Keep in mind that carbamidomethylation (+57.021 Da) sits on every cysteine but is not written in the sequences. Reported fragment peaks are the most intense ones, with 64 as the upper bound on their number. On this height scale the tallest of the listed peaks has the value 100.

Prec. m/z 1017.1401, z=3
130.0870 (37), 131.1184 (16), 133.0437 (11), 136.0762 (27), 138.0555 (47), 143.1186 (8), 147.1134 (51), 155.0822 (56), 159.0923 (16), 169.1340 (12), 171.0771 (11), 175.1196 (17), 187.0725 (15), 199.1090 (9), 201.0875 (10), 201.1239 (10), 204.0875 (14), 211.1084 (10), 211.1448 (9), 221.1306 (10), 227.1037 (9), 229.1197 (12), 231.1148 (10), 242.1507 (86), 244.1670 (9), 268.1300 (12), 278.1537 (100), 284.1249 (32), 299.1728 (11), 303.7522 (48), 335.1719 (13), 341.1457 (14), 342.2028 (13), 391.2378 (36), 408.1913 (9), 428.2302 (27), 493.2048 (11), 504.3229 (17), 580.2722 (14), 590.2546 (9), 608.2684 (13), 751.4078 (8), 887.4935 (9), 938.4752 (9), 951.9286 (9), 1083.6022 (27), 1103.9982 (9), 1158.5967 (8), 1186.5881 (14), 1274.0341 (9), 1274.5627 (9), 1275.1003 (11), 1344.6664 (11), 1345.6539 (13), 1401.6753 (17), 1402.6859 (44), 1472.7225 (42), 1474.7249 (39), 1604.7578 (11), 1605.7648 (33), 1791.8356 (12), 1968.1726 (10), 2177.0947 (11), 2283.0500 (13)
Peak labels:
ion	m/z
y(1) +K	147.1134
y(2) +M	278.1537
y(3) +I	391.2378
y(4) +I	504.3229
b(2) +GP	155.0822
b(3) +E	284.1249
b(4) +G	341.1457
b(7) +PP(ox)G	608.2684
y(1)-NH3	130.0870
b(7)-H2O	590.2546
a(7)	580.2722
internal GPP(ox)	268.1300
internal ILD	342.2028
immonium C(cam)	133.0437
Assignment: GPEGPP(ox)GPPGPP(ox)GRP(ox)EM(ox)DECEILDIIMK (15%); GPEGPP(ox)GPPGP(ox)P(ox)GRPEM(ox)DECEILDIIMK (15%)
The doubt is over which residue is modified.
Neutral mass: 3048.398 Da

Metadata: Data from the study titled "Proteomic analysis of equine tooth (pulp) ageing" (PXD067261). The sample under study is from Equus caballus. Sample details: material: dental pulp of cheek tooth; extract: guanidine hydrochloride extract. Digestion of the proteins employed trypsin. Which instrument? Q Exactive HF.